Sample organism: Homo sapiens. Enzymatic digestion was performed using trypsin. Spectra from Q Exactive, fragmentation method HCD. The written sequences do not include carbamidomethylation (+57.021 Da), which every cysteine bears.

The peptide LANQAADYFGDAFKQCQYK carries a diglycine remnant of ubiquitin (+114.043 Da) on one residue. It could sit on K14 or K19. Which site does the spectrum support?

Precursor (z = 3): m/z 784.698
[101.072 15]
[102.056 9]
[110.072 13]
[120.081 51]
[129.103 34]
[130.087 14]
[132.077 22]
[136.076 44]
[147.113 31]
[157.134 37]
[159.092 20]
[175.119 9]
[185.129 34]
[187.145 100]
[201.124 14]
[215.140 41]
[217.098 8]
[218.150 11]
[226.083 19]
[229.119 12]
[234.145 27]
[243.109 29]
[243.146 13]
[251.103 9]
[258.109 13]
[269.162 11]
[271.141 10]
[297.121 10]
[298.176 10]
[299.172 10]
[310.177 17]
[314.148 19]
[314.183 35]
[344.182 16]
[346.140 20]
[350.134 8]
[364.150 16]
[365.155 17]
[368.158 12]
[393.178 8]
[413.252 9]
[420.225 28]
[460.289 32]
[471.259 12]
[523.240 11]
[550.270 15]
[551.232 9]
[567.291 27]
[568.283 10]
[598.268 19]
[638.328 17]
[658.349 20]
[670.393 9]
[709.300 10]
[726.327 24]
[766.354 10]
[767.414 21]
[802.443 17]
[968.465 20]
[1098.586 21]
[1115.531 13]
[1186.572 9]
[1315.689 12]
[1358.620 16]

Modified at K14: LANQAADYFGDAFK[GG]QCQYK. When tested against y1 at 147.113, y4 at 598.268 and y5 at 726.327, the placement at K14 holds and the placement at K19 does not.

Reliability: 99%
Explained peaks: imm(Q) (101.072), imm(F) (120.081), y1-H2O (129.103), y1-NH3 (130.087), imm(Y) (136.076), y1 (147.113), a2 (157.134), b2 (185.129), internal AAD (258.109), internal QAA (271.141), b3 (299.172), y2 (310.177), internal ANQ (314.148), internal ADY (350.134), y3-H2O (420.225), y4 (598.268), y5-NH3 (709.300), y5 (726.327), y6 (968.465), y7 (1115.531), y8 (1186.572), y10 (1358.620)